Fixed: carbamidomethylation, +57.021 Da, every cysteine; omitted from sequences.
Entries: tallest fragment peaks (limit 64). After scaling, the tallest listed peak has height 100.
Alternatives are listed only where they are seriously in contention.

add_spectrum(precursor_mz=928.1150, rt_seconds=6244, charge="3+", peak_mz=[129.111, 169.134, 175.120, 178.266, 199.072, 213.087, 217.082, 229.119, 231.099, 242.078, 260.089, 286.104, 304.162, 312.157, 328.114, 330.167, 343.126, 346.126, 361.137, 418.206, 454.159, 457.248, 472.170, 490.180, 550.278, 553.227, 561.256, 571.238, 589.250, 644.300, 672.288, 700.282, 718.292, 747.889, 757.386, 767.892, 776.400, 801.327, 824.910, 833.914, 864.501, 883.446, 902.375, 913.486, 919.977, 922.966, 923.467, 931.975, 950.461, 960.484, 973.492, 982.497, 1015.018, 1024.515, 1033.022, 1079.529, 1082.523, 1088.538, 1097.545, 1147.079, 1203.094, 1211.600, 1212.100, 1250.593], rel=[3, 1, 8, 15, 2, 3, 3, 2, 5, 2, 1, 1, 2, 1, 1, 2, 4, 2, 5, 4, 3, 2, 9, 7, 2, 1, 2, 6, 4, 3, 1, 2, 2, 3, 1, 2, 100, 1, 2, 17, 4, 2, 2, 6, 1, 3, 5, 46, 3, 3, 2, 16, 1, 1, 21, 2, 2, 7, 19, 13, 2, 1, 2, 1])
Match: GSDTEVETTPVN[Deamidated]GPQAVADRLPENER (confidence 0.99)
PTMs: deamidation on N12 | Precursor mass error: +6.4 ppm | Explained intensity: 90% | Bond coverage: 18 of 25 | Neutral mass: 2781.323 Da | Order not fixed by the main ion series: G1-D3, P14-V17, A18-D19, P22-E23
Explained peaks: y1 at 175.120, y2 at 304.162, y3 at 418.206, y5 at 644.300, y6 at 757.386, y7 at 913.486, y7²⁺ at 457.248, y9²⁺ at 550.278, y13²⁺ at 747.889, y14²⁺ at 776.400, y15²⁺ at 833.914, y16²⁺ at 883.446, y17²⁺ at 931.975, y18²⁺ at 982.497, y19²⁺ at 1033.022, y20²⁺ at 1097.545, y21²⁺ at 1147.079, y22²⁺ at 1211.600, b3 at 260.089, b4 at 361.137, b5 at 490.180, b6 at 589.250, b7 at 718.292, y9-NH3 at 1082.523, y14-NH3²⁺ at 767.892, y15-H2O²⁺ at 824.910, y17-H2O²⁺ at 922.966, y17-NH3²⁺ at 923.467, y18-H2O²⁺ at 973.492, y19-NH3²⁺ at 1024.515, y20-H2O²⁺ at 1088.538, y22-NH3²⁺ at 1203.094, b3-H2O at 242.078, b4-H2O at 343.126, b5-H2O at 472.170, b6-H2O at 571.238, b7-H2O at 700.282, b8-H2O at 801.327, b9-H2O at 902.375, a6 at 561.256, internal-DT-H2O at 199.072, internal-TE-H2O at 213.087, internal-DT at 217.082, internal-EV at 229.119, internal-TE at 231.099, internal-PVN[Deamidated] at 312.157, internal-DTE-H2O at 328.114, internal-TEV at 330.167, internal-DTE at 346.126, y22²⁺ 13C at 1212.100

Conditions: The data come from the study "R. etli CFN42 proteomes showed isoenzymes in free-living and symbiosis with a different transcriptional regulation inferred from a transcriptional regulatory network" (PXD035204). The sample derives from Rhizobium etli CFN 42. Sample details: strain: CFN42; material: bacteroids from root nodules; setting: symbiosis with Phaseolus vulgaris; time: 18 days post-inoculation. Protein digestion was performed with trypsin. Fragmentation: HCD; instrument: LTQ.